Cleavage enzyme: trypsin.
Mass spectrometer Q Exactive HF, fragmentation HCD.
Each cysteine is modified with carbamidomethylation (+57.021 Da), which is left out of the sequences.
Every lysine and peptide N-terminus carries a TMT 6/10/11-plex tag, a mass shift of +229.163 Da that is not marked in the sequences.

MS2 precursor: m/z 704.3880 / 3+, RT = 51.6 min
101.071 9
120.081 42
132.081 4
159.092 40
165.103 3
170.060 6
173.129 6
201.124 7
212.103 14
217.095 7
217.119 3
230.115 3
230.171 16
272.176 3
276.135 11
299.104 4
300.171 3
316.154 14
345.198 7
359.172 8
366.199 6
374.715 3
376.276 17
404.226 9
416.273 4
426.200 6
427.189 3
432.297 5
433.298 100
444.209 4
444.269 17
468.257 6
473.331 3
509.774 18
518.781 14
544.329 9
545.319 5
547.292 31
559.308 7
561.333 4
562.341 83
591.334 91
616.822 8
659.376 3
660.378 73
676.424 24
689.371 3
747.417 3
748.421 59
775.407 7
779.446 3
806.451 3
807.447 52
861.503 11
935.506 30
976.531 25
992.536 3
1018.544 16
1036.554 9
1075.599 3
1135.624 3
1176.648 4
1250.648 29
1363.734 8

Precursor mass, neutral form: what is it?
The neutral mass is 2110.142 Da, from (m/z − 1.00728) × 3.

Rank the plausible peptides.
TTDIFQTVDLWEGK, very high

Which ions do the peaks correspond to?
101.071 is Q immonium | 120.081 is F immonium | 159.092 is W immonium | 173.129 is int. TV-CO | 201.124 is int. TV | 212.103 is int. QT-H2O | 230.115 is int. QT | 230.171 is cleaved tag | 272.176 is int. LW-CO | 276.135 is int. FQ | 300.171 is int. LW | 366.199 is y4-NH3^2+ | 374.715 is y4^2+ | 376.276 is y1 | 416.273 is y2-NH3 | 433.298 is y2 | 444.209 is int. QTVD | 544.329 is y3-H2O | 545.319 is y3-NH3 | 547.292 is b3 | 562.341 is y3 | 660.378 is b4 | 748.421 is y4 | 779.446 is a5 | 807.447 is b5 | 861.503 is y5 | 935.506 is b6 | 976.531 is y6 | 1018.544 is b7-H2O | 1036.554 is b7 | 1075.599 is y7 | 1135.624 is b8 | 1176.648 is y8 | 1250.648 is b9 | 1363.734 is b10

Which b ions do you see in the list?
b3, b4, b5, b6, b7, b8, b9 and b10.